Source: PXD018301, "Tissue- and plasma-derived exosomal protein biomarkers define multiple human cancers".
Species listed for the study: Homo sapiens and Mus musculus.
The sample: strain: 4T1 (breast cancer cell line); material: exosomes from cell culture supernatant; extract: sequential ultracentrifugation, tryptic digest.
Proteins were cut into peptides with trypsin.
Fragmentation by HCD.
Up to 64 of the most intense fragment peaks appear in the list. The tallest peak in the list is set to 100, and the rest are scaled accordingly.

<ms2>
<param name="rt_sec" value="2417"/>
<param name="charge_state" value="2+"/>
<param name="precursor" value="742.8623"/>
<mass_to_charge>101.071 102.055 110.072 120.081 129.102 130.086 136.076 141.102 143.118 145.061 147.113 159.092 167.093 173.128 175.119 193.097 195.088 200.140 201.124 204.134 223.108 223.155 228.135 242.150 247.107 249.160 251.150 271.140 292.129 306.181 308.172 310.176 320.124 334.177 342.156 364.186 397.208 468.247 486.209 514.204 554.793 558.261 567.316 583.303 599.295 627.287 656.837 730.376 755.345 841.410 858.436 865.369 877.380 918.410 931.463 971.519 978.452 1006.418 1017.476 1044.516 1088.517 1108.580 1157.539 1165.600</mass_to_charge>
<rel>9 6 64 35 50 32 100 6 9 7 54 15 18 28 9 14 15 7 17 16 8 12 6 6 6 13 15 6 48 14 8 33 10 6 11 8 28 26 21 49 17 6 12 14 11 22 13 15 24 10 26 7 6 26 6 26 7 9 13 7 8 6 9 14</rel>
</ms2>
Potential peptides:
  [+57.0215]-DFGHIQYVASYK (confidence 0.70)
  D[+57.0215]FGHIQYVASYK (confidence 0.20)
Organism: Mus musculus
Marked peaks, assuming the first:
y1+: 147.113
y2+: 310.176
y3+: 397.208
y4+: 468.247
y5+: 567.316
y6+: 730.376
y7+: 858.436
y8+: 971.519
y9+: 1108.580
y9++: 554.793
y10+: 1165.600
y10++: 583.303
y11++: 656.837
b2+: 320.124
b4+: 514.204
b5+: 627.287
b6+: 755.345
b7+: 918.410
b8+: 1017.476
b9+: 1088.517
y1-H2O+: 129.102
y1-NH3+: 130.086
y7-NH3+: 841.410
b10-H2O+: 1157.539
a1+: 145.061
a2+: 292.129
a4+: 486.209
a5+: 599.295
internal-GH-CO: 167.093
internal-GH: 195.088
internal-HI-CO: 223.155
internal-IQ: 242.150
internal-HI: 251.150
internal-GHI: 308.172
internal-YVA: 334.177
internal-FGH: 342.156
imm. Q: 101.071
imm. H: 110.072
imm. F: 120.081
imm. Y: 136.076